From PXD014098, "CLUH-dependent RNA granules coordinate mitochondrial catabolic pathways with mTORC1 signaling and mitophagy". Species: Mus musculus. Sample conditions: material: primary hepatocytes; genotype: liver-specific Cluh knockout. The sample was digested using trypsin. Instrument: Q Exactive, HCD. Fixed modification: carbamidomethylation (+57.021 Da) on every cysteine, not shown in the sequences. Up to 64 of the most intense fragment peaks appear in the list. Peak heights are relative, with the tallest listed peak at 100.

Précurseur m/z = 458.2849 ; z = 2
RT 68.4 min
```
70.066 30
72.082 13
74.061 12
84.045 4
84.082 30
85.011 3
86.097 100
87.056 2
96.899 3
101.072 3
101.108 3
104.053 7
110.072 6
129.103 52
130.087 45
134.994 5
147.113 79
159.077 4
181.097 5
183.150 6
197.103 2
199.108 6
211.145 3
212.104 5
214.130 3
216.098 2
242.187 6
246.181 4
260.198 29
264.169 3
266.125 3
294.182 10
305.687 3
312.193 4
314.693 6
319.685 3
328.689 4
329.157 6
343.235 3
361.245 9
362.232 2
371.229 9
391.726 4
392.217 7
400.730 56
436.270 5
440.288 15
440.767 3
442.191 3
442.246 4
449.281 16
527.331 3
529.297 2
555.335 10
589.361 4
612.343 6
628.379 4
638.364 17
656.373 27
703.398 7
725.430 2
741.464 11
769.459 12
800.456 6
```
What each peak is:
y1 +K	147.113
y2 +L	260.198
y3 +T	361.245
b2 +GR	214.130
b3 +D	329.157
b4 +L	442.246
b6 +LT	656.373
b6^2+	328.689
b7 +L	769.459
y1-18	129.103
y1-17	130.087
y2-18	242.187
y3-18	343.235
b2-17	197.103
b6-18	638.364
b6-18^2+	319.685
a6	628.379
a7	741.464
precursor-18^2+	449.281
imm T	74.061
imm K-17	84.082
imm L/I	86.097
imm K	101.108
Top hit: GRDLLTLK
Probability correct: 0.99
Competing matches: none
Elemental formula: C40H74N12O12; Theoretical neutral mass: 914.5549 Da; Intensity explained: 63%; Bond coverage: 6 of 7; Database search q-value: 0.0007; Protein match: Ornithine transcarbamylase, mitochondrial (Otc, P11725); Location: 39-46; Protein's organism: Mus musculus; Precursor neutral mass: 914.555 Da; Stretches of unproven order: G1-R2